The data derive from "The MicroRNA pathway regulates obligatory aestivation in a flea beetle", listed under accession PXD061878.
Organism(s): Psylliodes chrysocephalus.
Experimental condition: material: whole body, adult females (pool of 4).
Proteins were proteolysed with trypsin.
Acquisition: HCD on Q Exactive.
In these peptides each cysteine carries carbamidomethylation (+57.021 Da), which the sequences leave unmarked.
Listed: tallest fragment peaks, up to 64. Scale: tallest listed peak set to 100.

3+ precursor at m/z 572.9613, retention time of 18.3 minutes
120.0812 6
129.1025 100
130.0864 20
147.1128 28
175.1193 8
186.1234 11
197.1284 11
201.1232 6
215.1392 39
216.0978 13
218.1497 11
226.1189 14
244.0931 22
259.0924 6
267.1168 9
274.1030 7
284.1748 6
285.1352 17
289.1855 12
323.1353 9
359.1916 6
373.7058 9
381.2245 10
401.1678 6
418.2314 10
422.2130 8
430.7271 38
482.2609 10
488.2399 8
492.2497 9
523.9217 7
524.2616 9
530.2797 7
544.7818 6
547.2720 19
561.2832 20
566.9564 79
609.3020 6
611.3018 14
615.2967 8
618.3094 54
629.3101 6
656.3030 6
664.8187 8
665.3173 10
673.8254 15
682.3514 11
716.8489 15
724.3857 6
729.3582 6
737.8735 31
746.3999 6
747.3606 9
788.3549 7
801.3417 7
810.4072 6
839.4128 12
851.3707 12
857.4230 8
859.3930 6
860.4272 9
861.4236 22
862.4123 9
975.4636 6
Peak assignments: y1-H2O 129.1025 | y1-NH3 130.0864 | y1 147.1128 | y2-NH3 201.1232 | a2 215.1392 | y2 218.1497 | internal-EE 259.0924 | y3 289.1855 | y7²⁺ 373.7058 | internal-AEEA 401.1678 | y4 418.2314 | y8-NH3²⁺ 422.2130 | y8²⁺ 430.7271 | b4-H2O 482.2609 | y9²⁺ 488.2399 | y13³⁺ 492.2497 | y10²⁺ 544.7818 | y5 547.2720 | precursor-H2O³⁺ 566.9564 | y11²⁺ 609.3020 | b5-H2O 611.3018 | y6 618.3094 | b5 629.3101 | y12-H2O²⁺ 664.8187 | y12-NH3²⁺ 665.3173 | y12²⁺ 673.8254 | b6-H2O 724.3857 | y13-NH3²⁺ 729.3582 | y13²⁺ 737.8735 | y7 746.3999 | b7-H2O 839.4128 | b7 857.4230
Assignment: EIKEEIDNKAEEAAK - 99%
Elemental formula: C72H121N19O29; Monoisotopic mass: 1715.8578 Da; Error: +2.5 ppm; Share of listed intensity explained: 65%; Bond coverage: 13 of 14; From protein: Failed axon connections (PSYICH_LOCUS10171, A0A9P0D4A9); Species: Psylliodes chrysocephalus; Neutral mass: 1715.862 Da; Order taken from the database: E1-I2